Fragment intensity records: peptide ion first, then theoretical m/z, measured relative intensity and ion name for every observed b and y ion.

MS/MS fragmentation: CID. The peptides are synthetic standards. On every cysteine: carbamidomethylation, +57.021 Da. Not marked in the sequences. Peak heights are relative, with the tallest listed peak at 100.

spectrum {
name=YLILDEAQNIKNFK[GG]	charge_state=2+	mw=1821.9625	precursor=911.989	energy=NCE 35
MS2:
  <261.156, 13.0> "y(1)+"
  <277.155, 9.0> "b(2)+"
  <390.239, 21.0> "b(3)+"
  <408.224, 26.0> "y(2)+"
  <503.323, 11.0> "b(4)+"
  <522.267, 28.0> "y(3)+"
  <538.796, 5.0> "y(8)++"
  <603.317, 6.0> "y(9)++"
  <618.350, 23.0> "b(5)+"
  <650.362, 100.0> "y(4)+"
  <651.359, 44.0> "b(11)++"
  <660.831, 21.0> "y(10)++"
  <708.380, 11.0> "b(12)++"
  <717.373, 32.0> "y(11)++"
  <747.392, 25.0> "b(6)+"
  <763.446, 37.0> "y(5)+"
  <773.915, 49.0> "y(12)++"
  <781.914, 43.0> "b(13)++"
  <818.429, 31.0> "b(7)+"
  <830.457, 22.0> "y(13)++"
  <877.489, 60.0> "y(6)+"
  <946.488, 22.0> "b(8)+"
  <1005.548, 23.0> "y(7)+"
  <1060.531, 24.0> "b(9)+"
  <1076.585, 38.0> "y(8)+"
  <1173.615, 63.0> "b(10)+"
  <1205.627, 31.0> "y(9)+"
  <1301.710, 16.0> "b(11)+"
  <1320.654, 40.0> "y(10)+"
  <1415.753, 22.0> "b(12)+"
  <1433.738, 25.0> "y(11)+"
  <1546.822, 6.0> "y(12)+"
  <1562.821, 60.0> "b(13)+"
}

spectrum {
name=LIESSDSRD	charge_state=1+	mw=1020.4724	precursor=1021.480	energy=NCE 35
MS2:
  <356.218, 2.0> "b(3)+"
  <377.178, 94.0> "y(3)+"
  <492.205, 5.0> "y(4)+"
  <579.237, 4.0> "y(5)+"
  <645.309, 6.0> "b(6)+"
  <666.269, 100.0> "y(6)+"
  <732.341, 5.0> "b(7)+"
  <795.312, 5.0> "y(7)+"
  <888.442, 81.0> "b(8)+"
  <908.396, 5.0> "y(8)+"
}

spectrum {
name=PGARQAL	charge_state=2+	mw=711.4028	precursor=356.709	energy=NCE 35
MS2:
  <132.102, 18.0> "y(1)+"
  <155.081, 12.0> "b(2)+"
  <191.614, 6.0> "b(4)++"
  <203.139, 7.0> "y(2)+"
  <226.119, 3.0> "b(3)+"
  <255.643, 14.0> "b(5)++"
  <279.672, 33.0> "y(5)++"
  <291.161, 98.0> "b(6)++"
  <331.198, 5.0> "y(3)+"
  <382.220, 8.0> "b(4)+"
  <487.299, 9.0> "y(4)+"
  <510.278, 11.0> "b(5)+"
  <558.336, 34.0> "y(5)+"
  <581.315, 38.0> "b(6)+"
  <615.357, 100.0> "y(6)+"
}

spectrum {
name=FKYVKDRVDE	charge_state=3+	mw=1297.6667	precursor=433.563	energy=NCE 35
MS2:
  <148.060, 6.0> "y(1)+"
  <263.087, 4.0> "y(2)+"
  <276.171, 11.0> "b(2)+"
  <333.702, 4.0> "b(5)++"
  <381.193, 8.0> "y(6)++"
  <391.216, 31.0> "b(6)++"
  <439.234, 9.0> "b(3)+"
  <469.266, 3.0> "b(7)++"
  <512.259, 100.0> "y(8)++"
  <518.257, 9.0> "y(4)+"
  <538.302, 5.0> "b(4)+"
  <576.306, 66.0> "y(9)++"
  <633.284, 16.0> "y(5)+"
  <761.379, 7.0> "y(6)+"
}

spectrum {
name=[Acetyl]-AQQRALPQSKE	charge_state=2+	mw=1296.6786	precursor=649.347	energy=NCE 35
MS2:
  <276.155, 2.0> "y(2)+"
  <363.187, 6.0> "y(3)+"
  <526.273, 3.0> "b(4)+"
  <588.299, 48.0> "y(5)+"
  <592.823, 1.0> "y(10)++"
  <597.310, 7.0> "b(5)+"
  <701.383, 2.0> "y(6)+"
  <710.394, 100.0> "b(6)+"
  <772.420, 1.0> "y(7)+"
  <807.447, 2.0> "b(7)+"
  <928.521, 1.0> "y(8)+"
  <935.506, 18.0> "b(8)+"
  <1022.538, 12.0> "b(9)+"
}

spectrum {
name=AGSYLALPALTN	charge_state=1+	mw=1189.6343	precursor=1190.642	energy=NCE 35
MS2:
  <347.193, 2.0> "y(3)+"
  <418.230, 4.0> "y(4)+"
  <515.282, 100.0> "y(5)+"
  <563.282, 7.0> "b(6)+"
  <628.366, 14.0> "y(6)+"
  <676.366, 16.0> "b(7)+"
  <699.404, 7.0> "y(7)+"
  <773.419, 2.0> "b(8)+"
  <812.488, 5.0> "y(8)+"
  <844.456, 11.0> "b(9)+"
  <957.540, 16.0> "b(10)+"
  <1058.588, 13.0> "b(11)+"
  <1062.583, 2.0> "y(10)+"
}

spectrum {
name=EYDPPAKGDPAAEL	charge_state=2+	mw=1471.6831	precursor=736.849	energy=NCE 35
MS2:
  <261.145, 4.0> "y(2)+"
  <293.113, 1.0> "b(2)+"
  <332.182, 4.0> "y(3)+"
  <403.219, 4.0> "y(4)+"
  <408.140, 7.0> "b(3)+"
  <429.703, 1.0> "b(8)++"
  <484.756, 1.0> "y(10)++"
  <487.217, 4.0> "b(9)++"
  <500.271, 18.0> "y(5)+"
  <505.193, 3.0> "b(4)+"
  <533.282, 57.0> "y(11)++"
  <571.262, 2.0> "b(11)++"
  <590.796, 17.0> "y(12)++"
  <602.246, 2.0> "b(5)+"
  <606.780, 12.0> "b(12)++"
  <615.298, 3.0> "y(6)+"
  <671.302, 100.0> "b(13)++"
  <672.320, 16.0> "y(7)+"
  <673.283, 15.0> "b(6)+"
  <800.415, 5.0> "y(8)+"
  <801.378, 6.0> "b(7)+"
  <858.399, 2.0> "b(8)+"
  <871.452, 5.0> "y(9)+"
  <968.505, 7.0> "y(10)+"
  <973.426, 14.0> "b(9)+"
  <1065.557, 29.0> "y(11)+"
  <1070.479, 7.0> "b(10)+"
  <1141.516, 7.0> "b(11)+"
  <1180.584, 6.0> "y(12)+"
  <1212.553, 18.0> "b(12)+"
}